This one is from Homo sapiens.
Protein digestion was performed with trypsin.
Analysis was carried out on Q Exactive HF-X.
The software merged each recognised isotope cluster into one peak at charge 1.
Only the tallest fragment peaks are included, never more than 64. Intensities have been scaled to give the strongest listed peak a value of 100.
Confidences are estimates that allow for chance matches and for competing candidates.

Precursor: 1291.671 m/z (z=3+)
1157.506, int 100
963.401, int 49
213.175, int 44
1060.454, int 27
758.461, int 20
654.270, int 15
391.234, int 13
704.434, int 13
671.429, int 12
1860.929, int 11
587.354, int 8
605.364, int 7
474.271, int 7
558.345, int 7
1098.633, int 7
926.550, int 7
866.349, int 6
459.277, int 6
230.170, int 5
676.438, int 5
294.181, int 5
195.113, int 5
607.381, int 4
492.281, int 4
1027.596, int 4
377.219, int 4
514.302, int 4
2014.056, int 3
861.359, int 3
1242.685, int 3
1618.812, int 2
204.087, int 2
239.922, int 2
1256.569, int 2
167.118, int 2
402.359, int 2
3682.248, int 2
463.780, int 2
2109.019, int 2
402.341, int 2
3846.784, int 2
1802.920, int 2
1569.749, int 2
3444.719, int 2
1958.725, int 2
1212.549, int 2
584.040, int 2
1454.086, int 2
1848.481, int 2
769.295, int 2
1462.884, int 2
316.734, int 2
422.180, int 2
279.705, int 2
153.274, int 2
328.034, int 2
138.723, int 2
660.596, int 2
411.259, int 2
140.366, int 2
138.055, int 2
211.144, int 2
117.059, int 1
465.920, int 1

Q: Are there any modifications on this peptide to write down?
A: Yes, the peptide is modified: a TMT 6/10/11-plex tag on the N-terminus and carbamidomethylation on C35.

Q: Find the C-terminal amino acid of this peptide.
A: Arginine, symbol R.

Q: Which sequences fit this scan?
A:
- [TMT6plex]-TQVLSPATAGSSSSDIAPLPPPVTLVPPPPDTMSC[Carbamidomethyl]R | 99%

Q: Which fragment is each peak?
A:
m/z 422.180: y3
m/z 654.270: y5
m/z 769.295: y6
m/z 866.349: y7
m/z 963.401: y8
m/z 1060.454: y9
m/z 1157.506: y10
m/z 1256.569: y11
m/z 1860.929: y17
m/z 459.277: b2
m/z 558.345: b3
m/z 671.429: b4
m/z 758.461: b5
m/z 926.550: b7
m/z 1027.596: b8
m/z 1098.633: b9
m/z 1242.685: b11
m/z 1618.812: b15
m/z 1802.920: b17
m/z 167.118: internal PP-CO
m/z 195.113: internal PP
m/z 211.144: internal PL
m/z 294.181: internal PPV
m/z 391.234: internal PPPV
m/z 411.259: internal PVTL
m/z 492.281: internal PPPVT
m/z 605.364: internal PPPVTL
m/z 607.381: internal PPVTLV
m/z 230.170: cleaved tag

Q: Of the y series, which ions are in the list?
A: y3, y5, y6, y7, y8, y9, y10, y11 and y17.

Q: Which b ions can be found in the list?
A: b2, b3, b4, b5, b7, b8, b9, b11, b15 and b17.

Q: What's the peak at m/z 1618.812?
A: At m/z 1618.812 the ion is b15, which denotes the first 15 residues (TQVLSPATAGSSSSD), charge 1+.

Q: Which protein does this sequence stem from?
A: Syntaxin-5 (STX5, Q13190), residues 23 to 58.